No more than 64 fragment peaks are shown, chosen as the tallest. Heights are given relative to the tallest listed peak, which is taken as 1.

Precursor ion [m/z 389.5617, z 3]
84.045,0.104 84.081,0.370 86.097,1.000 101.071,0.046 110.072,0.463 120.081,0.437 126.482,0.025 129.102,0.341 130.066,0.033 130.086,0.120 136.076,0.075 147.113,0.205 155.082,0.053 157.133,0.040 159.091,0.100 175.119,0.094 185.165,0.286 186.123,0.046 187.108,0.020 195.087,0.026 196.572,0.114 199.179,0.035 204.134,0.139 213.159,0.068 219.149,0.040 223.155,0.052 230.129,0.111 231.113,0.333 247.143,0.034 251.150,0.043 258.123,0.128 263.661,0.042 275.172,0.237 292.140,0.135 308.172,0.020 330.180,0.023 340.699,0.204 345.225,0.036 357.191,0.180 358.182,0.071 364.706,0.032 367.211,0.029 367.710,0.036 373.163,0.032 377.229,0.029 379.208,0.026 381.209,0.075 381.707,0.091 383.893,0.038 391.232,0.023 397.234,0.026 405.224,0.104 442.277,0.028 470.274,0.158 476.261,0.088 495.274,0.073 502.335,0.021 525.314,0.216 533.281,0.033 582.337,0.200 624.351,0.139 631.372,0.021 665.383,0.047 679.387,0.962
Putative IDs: {"QFVLPGHIAGK": 0.99}
Modifications: none
Chemical formula: C55H87N15O13
Mass error: +2.1 ppm
Share of listed intensity explained: 78%
Observed mass: 1165.663 Da
Labelled peaks: {"imm. Q-17": 84.045, "imm. K-17": 84.081, "imm. L/I": 86.097, "a1": 101.071, "imm. H": 110.072, "imm. F": 120.081, "y1-18": 129.102, "y1-17": 130.086, "y1": 147.113, "internal-PG": 155.082, "internal-VL-28": 185.165, "y2-18": 186.123, "y2-17": 187.108, "internal-GH": 195.087, "y2": 204.134, "internal-VL": 213.159, "internal-FV-28": 219.149, "internal-HI-28": 223.155, "internal-FV": 247.143, "internal-HI": 251.150, "b2-18": 258.123, "y3": 275.172, "internal-PGH": 292.140, "internal-GHI": 308.172, "b3-18": 357.191, "internal-GHIA": 379.208, "b7-18^2": 381.209, "internal-LPGH": 405.224, "b4-18": 470.274, "internal-PGHIA": 476.261, "y5": 525.314, "internal-PGHIAG": 533.281, "y6": 582.337, "b6-18": 624.351, "y7": 679.387}

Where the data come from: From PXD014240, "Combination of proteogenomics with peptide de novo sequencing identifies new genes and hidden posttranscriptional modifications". The sample comes from Sordaria macrospora. Sample conditions: strain: R19027 (wild type); genotype: wild type; genome: PRJNA391581; material: mycelium; time: 7 days; medium: BMM liquid medium; method: trypsin digestion, pH 8. Protease: trypsin.